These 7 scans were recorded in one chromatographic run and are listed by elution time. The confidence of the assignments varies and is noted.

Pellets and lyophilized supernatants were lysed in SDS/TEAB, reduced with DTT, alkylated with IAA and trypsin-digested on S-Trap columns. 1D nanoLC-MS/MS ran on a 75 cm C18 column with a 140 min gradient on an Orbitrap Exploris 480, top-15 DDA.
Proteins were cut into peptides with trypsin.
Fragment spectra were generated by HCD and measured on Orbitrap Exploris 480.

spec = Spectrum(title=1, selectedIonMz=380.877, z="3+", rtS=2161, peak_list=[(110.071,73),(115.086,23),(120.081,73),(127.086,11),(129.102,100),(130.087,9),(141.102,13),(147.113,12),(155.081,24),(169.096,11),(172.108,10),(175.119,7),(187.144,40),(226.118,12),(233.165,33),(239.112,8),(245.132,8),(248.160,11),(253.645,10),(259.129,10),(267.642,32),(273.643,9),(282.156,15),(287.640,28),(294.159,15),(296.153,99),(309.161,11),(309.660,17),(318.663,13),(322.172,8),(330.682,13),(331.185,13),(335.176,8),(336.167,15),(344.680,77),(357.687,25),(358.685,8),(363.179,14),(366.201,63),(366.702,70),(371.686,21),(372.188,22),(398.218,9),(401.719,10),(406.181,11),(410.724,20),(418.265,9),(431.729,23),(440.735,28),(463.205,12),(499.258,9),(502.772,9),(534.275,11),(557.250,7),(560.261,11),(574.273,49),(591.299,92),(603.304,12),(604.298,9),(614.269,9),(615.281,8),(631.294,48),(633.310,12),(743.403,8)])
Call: FIHTSHGITK
Certainty: 0.99
Chemical formula: C52H81N15O14
Theoretical neutral mass: 1139.6087 Da
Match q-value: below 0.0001
Observed mass: 1139.609 Da
Peak annotations: 110.071 [Imm-H], 120.081 [Imm-F], 129.102 [y_1-H2O], 130.087 [y_1-NH3], 147.113 [y_1], 233.165 [a_2], 248.160 [y_2], 294.159 [y_8³⁺], 398.218 [b_3], 418.265 [y_4], 431.729 [y_8-H2O²⁺], 440.735 [y_8²⁺], 743.403 [y_7]

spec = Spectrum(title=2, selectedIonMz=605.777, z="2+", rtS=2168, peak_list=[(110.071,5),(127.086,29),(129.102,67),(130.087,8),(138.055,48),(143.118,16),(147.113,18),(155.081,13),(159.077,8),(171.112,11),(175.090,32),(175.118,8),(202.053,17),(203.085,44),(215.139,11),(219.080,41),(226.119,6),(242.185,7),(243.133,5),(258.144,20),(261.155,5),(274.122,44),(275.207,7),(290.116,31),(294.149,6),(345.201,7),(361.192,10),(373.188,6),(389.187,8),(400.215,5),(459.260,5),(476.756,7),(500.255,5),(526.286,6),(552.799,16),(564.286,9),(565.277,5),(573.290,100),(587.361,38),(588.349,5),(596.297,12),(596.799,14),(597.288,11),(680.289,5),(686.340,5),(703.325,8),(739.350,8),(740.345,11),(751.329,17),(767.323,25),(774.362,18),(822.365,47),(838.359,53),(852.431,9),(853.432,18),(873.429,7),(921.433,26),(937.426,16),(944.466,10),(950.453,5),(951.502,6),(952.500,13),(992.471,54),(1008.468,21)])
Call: AMAVASEQEM[+15.9949]K
Certainty: 0.95
Competing matches: AM[+15.9949]AVASEQEMK (0.05)
Chemical formula: C48H83N13O19S2
Theoretical neutral mass: 1209.5370 Da
Observed mass: 1209.539 Da
Peak annotations (top candidate): 129.102 [y_1-H2O], 130.087 [y_1-NH3], 147.113 [y_1], 175.090 [a_2], 203.085 [b_2], 258.144 [internal VAS], 274.122 [b_3], 294.149 [y_2], 373.188 [b_4], 680.289 [y_5], 703.325 [y_6-CH4SO], 767.323 [y_6], 774.362 [y_7-CH4SO], 838.359 [y_7], 873.429 [y_8-CH4SO], 937.426 [y_8], 944.466 [y_9-CH4SO], 1008.468 [y_9]

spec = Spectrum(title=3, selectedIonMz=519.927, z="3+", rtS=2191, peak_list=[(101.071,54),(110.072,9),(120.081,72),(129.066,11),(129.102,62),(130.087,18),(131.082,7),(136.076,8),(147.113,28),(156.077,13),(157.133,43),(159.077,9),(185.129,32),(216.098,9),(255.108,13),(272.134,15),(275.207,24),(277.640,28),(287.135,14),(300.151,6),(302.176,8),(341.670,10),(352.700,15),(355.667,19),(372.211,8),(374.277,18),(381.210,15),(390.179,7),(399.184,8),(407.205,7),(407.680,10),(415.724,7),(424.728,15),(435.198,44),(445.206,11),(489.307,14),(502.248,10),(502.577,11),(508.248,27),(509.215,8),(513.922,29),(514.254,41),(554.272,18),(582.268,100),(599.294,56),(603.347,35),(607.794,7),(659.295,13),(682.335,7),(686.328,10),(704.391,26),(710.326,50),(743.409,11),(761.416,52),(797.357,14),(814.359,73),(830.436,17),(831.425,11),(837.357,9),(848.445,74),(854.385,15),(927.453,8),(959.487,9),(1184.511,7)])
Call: DRYFQSGTNDVKK
Certainty: 0.99
Chemical formula: C67H104N20O23
Theoretical neutral mass: 1556.7583 Da
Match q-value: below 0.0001
Observed mass: 1556.759 Da
Peak annotations: 101.071 [Imm-Q], 120.081 [Imm-F], 129.102 [y_1-H2O], 130.087 [y_1-NH3], 131.082 [internal GT-CO], 136.076 [Imm-Y], 147.113 [y_1], 159.077 [internal GT], 216.098 [internal QS], 255.108 [b_2-NH3], 272.134 [b_2], 275.207 [y_2], 302.176 [y_5²⁺], 352.700 [y_6²⁺], 355.667 [b_5²⁺], 372.211 [y_7-H2O²⁺], 374.277 [y_3], 381.210 [y_7²⁺], 390.179 [b_6-H2O²⁺], 399.184 [b_6²⁺], 407.205 [a_3], 415.724 [y_8-H2O²⁺], 424.728 [y_8²⁺], 435.198 [b_3], 489.307 [y_4], 513.922 [precursor-H2O³⁺], 514.254 [precursor-NH3³⁺], 554.272 [a_4], 582.268 [b_4], 603.347 [y_5], 682.335 [a_5], 704.391 [y_6], 710.326 [b_5], 743.409 [y_7-H2O], 761.416 [y_7], 797.357 [b_6], 830.436 [y_8-H2O], 831.425 [y_8-NH3], 837.357 [b_7-NH3], 848.445 [y_8], 854.385 [b_7], 959.487 [y_9-NH3], 1184.511 [b_10]

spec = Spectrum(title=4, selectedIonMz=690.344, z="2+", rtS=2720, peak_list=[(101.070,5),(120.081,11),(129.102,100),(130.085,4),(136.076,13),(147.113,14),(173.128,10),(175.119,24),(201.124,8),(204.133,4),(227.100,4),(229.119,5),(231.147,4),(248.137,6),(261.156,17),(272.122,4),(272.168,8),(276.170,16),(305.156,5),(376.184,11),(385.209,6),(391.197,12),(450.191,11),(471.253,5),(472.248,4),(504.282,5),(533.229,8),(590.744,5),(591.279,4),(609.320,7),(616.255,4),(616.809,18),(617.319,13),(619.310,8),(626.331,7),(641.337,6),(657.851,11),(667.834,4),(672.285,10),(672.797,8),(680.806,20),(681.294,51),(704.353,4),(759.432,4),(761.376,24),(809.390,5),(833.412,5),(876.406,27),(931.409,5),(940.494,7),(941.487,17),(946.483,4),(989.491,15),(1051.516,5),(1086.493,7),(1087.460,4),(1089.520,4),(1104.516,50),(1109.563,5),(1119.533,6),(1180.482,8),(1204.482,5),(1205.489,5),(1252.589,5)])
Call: FKDLDGSGAIDGGK
Certainty: 0.99
Chemical formula: C59H94N16O22
Theoretical neutral mass: 1378.6729 Da
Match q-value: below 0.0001
Observed mass: 1378.673 Da
Peak annotations: 120.081 [Imm-F], 129.102 [y_1-H2O], 130.085 [y_1-NH3], 147.113 [y_1], 204.133 [y_2], 261.156 [y_3], 276.170 [b_2], 376.184 [y_4], 391.197 [b_3], 471.253 [y_5-H2O], 504.282 [b_4], 616.809 [y_13²⁺], 617.319 [y_7], 619.310 [b_5], 704.353 [y_8], 761.376 [y_9], 876.406 [y_10], 989.491 [y_11], 1104.516 [y_12], 1119.533 [b_11]

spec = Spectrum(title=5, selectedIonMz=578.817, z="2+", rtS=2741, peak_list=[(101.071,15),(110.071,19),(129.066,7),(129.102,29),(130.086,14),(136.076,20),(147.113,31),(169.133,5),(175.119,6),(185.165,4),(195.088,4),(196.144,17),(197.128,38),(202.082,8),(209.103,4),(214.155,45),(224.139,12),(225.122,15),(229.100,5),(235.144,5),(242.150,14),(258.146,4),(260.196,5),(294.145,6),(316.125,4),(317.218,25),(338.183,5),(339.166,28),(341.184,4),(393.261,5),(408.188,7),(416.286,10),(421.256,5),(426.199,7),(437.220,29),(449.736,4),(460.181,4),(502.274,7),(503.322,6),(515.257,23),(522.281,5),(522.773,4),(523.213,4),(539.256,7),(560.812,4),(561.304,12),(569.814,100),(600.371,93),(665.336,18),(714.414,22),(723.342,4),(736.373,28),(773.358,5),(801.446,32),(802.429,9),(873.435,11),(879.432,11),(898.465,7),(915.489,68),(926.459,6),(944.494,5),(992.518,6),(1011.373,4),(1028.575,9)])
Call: QLNSNPSVGLK
Certainty: 0.99
Chemical formula: C49H85N15O17
Theoretical neutral mass: 1155.6248 Da
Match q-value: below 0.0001
Observed mass: 1155.619 Da
Peak annotations: 101.071 [a_1], 129.102 [y_1-H2O], 130.086 [y_1-NH3], 147.113 [y_1], 202.082 [internal NS], 214.155 [a_2], 224.139 [b_2-H2O], 225.122 [b_2-NH3], 242.150 [b_2], 260.196 [y_2], 316.125 [internal NSN], 317.218 [y_3], 338.183 [b_3-H2O], 339.166 [b_3-NH3], 341.184 [internal PSVG], 416.286 [y_4], 426.199 [b_4-NH3], 449.736 [y_9-NH3²⁺], 503.322 [y_5], 539.256 [b_5-H2O], 569.814 [precursor-H2O²⁺], 600.371 [y_6], 714.414 [y_7], 723.342 [b_7-H2O], 801.446 [y_8], 879.432 [b_9-H2O], 898.465 [y_9-NH3], 915.489 [y_9], 992.518 [b_10-H2O], 1028.575 [y_10]
Likely interfering peptide: LGIHAYGNVGR (2+), giving 175.119 [y_1], 421.256 [b_4], 502.274 [y_5], 665.336 [y_6], 736.373 [y_7], 873.435 [y_8]

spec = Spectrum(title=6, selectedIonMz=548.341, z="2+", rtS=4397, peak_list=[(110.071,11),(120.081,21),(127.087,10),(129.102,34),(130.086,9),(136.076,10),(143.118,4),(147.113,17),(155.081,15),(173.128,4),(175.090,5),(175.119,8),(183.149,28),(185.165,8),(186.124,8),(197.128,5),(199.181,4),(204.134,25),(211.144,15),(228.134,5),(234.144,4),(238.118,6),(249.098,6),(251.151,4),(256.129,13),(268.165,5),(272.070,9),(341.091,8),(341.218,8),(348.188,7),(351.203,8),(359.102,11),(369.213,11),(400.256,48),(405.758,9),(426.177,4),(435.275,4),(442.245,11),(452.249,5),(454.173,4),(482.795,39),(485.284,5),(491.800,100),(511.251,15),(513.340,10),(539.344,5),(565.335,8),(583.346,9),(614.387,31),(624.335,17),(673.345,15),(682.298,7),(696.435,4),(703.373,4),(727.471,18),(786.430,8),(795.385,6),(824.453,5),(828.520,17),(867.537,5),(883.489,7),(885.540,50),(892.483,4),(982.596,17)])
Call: LPGTITLPVGK
Certainty: 0.50
Competing matches: LPGTLTLPVGK (0.50)
Observed mass: 1094.667 Da
Peak annotations (top candidate): 127.087 [internal PG-CO], 129.102 [y_1-H2O], 130.086 [y_1-NH3], 147.113 [y_1], 155.081 [internal PG], 183.149 [a_2], 186.124 [y_2-H2O], 197.128 [internal PV], 204.134 [y_2], 211.144 [b_2], 238.118 [internal PGT-H2O], 256.129 [internal PGT], 268.165 [b_3], 341.218 [a_4], 351.203 [b_4-H2O], 369.213 [b_4], 400.256 [y_4], 405.758 [y_8-H2O²⁺], 482.795 [y_10-H2O²⁺], 491.800 [y_10²⁺], 513.340 [y_5], 565.335 [b_6-H2O], 583.346 [b_6], 614.387 [y_6], 696.435 [b_7], 727.471 [y_7], 828.520 [y_8], 867.537 [y_9-H2O], 885.540 [y_9], 982.596 [y_10]

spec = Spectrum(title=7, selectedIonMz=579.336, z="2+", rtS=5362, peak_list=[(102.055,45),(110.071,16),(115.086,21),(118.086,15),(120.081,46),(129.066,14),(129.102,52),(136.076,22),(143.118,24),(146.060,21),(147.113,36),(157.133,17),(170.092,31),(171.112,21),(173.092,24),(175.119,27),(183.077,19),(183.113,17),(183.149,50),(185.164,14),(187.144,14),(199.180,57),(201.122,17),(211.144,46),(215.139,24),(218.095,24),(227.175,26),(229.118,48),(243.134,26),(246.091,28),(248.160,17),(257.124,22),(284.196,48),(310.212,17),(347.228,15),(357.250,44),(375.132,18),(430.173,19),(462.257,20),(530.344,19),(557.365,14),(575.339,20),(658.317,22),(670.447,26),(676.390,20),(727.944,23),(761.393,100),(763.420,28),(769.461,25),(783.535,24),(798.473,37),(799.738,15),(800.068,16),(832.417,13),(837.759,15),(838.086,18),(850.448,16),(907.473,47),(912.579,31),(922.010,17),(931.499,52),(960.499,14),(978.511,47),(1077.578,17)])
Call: NMEIISIPLK
Certainty: 0.90
Chemical formula: C52H92N12O15S
Theoretical neutral mass: 1156.6526 Da
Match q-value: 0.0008
Observed mass: 1156.657 Da
Peak annotations: 102.055 [Imm-E], 129.102 [y_1-H2O], 147.113 [y_1], 218.095 [a_2], 246.091 [b_2], 357.250 [y_3], 375.132 [b_3], 557.365 [y_5], 670.447 [y_6], 783.535 [y_7], 912.579 [y_8]